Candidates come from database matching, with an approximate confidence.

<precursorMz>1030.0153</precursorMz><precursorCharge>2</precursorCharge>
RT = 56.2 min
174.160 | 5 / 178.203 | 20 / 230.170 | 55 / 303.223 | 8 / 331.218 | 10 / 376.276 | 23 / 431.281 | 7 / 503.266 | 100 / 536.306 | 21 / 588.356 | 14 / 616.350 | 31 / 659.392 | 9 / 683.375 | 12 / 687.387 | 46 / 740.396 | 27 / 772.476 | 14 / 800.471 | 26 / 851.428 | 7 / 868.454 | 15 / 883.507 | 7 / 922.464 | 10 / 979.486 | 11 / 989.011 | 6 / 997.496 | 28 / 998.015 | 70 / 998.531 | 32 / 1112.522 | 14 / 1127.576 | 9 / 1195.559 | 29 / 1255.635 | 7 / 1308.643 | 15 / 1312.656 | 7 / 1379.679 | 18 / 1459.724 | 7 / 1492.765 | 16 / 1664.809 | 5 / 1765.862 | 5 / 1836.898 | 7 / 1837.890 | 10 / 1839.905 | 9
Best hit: (tmt)-TGDIALM(ox)DEQGFC(cam)K(tmt) (secure)
Modifications: a TMT 6/10/11-plex tag on the N-terminus, oxidation on M7, carbamidomethylation on C13 and a TMT 6/10/11-plex tag on K14 | Calculated monoisotopic mass: 2058.0168 Da | Mass error: -0.3 ppm | Explained intensity: 90% | Bonds covered: 12 of 13 | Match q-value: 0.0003 | From protein: Medium-chain acyl-CoA ligase ACSF2, mitochondrial (Acsf2, Q8VCW8) | Location: 491-504 | Precursor neutral mass: 2058.016 Da | Order not shown by the fragments: G2-D3
Assigned peaks:
- tag ion, 230.170
- a1, 303.223
- b1, 331.218
- y1, 376.276
- b3, 503.266
- y2, 536.306
- a4, 588.356
- b4, 616.350
- a5, 659.392
- y3, 683.375
- b5, 687.387
- y4, 740.396
- a6, 772.476
- b6, 800.471
- y5-NH3, 851.428
- y5, 868.454
- b7-CH4SO, 883.507
- y6-H2O, 979.486
- y6, 997.496
- p-CH4SO(2+), 998.015
- b8-CH4SO, 998.531
- y7, 1112.522
- b9-CH4SO, 1127.576
- y8-CH4SO, 1195.559
- b10-CH4SO, 1255.635
- y9-CH4SO, 1308.643
- b11-CH4SO, 1312.656
- y10-CH4SO, 1379.679
- b12-CH4SO, 1459.724
- y11-CH4SO, 1492.765
- y13-CH4SO, 1664.809

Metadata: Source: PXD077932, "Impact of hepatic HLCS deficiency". Sampled organism(s): Mus musculus. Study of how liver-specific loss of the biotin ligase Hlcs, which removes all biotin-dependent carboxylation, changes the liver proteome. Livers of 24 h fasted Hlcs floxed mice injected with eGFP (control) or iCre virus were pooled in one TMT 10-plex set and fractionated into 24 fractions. Experimental condition: run type: fraction series; material: liver; genotype: Hlcs floxed; time: 24 h fasted; tmt mix: eGFP-injected control and iCre-injected Hlcs liver knockout; fraction: 15. Digestion protease: trypsin. Instrument = Orbitrap Fusion Lumos; fragmentation = HCD.